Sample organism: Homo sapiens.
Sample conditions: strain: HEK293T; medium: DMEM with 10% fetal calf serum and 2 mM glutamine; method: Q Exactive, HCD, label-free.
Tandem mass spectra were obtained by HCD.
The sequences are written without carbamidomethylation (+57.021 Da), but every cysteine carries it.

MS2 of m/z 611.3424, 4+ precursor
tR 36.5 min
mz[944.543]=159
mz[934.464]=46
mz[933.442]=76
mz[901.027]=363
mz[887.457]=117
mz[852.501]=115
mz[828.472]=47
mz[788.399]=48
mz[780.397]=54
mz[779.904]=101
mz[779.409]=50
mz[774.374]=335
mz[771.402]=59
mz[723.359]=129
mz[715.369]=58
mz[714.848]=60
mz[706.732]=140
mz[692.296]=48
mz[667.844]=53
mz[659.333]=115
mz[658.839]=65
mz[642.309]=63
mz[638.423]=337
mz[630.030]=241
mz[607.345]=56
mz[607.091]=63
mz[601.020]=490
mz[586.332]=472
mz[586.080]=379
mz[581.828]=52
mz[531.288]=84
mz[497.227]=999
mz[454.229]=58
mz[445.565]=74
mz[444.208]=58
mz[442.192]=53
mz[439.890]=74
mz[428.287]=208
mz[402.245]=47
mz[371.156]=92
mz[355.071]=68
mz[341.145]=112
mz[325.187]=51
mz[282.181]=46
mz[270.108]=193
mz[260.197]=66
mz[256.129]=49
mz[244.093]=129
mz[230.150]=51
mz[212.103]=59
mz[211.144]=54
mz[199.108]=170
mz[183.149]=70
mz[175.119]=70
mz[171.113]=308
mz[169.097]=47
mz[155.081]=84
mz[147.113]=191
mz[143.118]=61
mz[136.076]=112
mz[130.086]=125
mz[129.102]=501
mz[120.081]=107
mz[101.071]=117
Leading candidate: TPGDALSPGGGLRPNGQTKPLPALK
Reliability: confident, 99%
Modifications: none | Elemental formula: C107H180N32O33 | Theoretical neutral mass: 2441.3391 Da | Precursor mass error: +0.6 ppm
Assigned peaks:
mz[944.543]=159 = y19^2
mz[934.464]=46 = n/a
mz[933.442]=76 = n/a
mz[901.027]=363 = y18^2
mz[887.457]=117 = n/a
mz[852.501]=115 = y17^2
mz[828.472]=47 = n/a
mz[788.399]=48 = b17^2
mz[780.397]=54 = n/a
mz[779.904]=101 = n/a
mz[779.409]=50 = n/a
mz[774.374]=335 = n/a
mz[771.402]=59 = n/a
mz[723.359]=129 = n/a
mz[715.369]=58 = b16-H2O^2
mz[714.848]=60 = n/a
mz[706.732]=140 = n/a
mz[692.296]=48 = n/a
mz[667.844]=53 = n/a
mz[659.333]=115 = n/a
mz[658.839]=65 = n/a
mz[642.309]=63 = b7
mz[638.423]=337 = y6
mz[630.030]=241 = y19^3
mz[607.345]=56 = p-NH3^4 iso1
mz[607.091]=63 = p-NH3^4
mz[601.020]=490 = y18^3
mz[586.332]=472 = y24^4 iso1
mz[586.080]=379 = y24^4
mz[581.828]=52 = n/a
mz[531.288]=84 = n/a
mz[497.227]=999 = n/a
mz[454.229]=58 = internal PGDAL
mz[445.565]=74 = n/a
mz[444.208]=58 = n/a
mz[442.192]=53 = b5
mz[439.890]=74 = n/a
mz[428.287]=208 = y4
mz[402.245]=47 = n/a
mz[371.156]=92 = b4
mz[355.071]=68 = n/a
mz[341.145]=112 = internal PGDA
mz[325.187]=51 = n/a
mz[282.181]=46 = internal LPA
mz[270.108]=193 = internal PGD
mz[260.197]=66 = y2
mz[256.129]=49 = b3
mz[244.093]=129 = internal GDA
mz[230.150]=51 = n/a
mz[212.103]=59 = internal PGG
mz[211.144]=54 = n/a
mz[199.108]=170 = b2
mz[183.149]=70 = n/a
mz[175.119]=70 = n/a
mz[171.113]=308 = a2
mz[169.097]=47 = n/a
mz[155.081]=84 = n/a
mz[147.113]=191 = y1
mz[143.118]=61 = n/a
mz[136.076]=112 = n/a
mz[130.086]=125 = y1-NH3
mz[129.102]=501 = y1-H2O
mz[120.081]=107 = n/a
mz[101.071]=117 = imm(Q)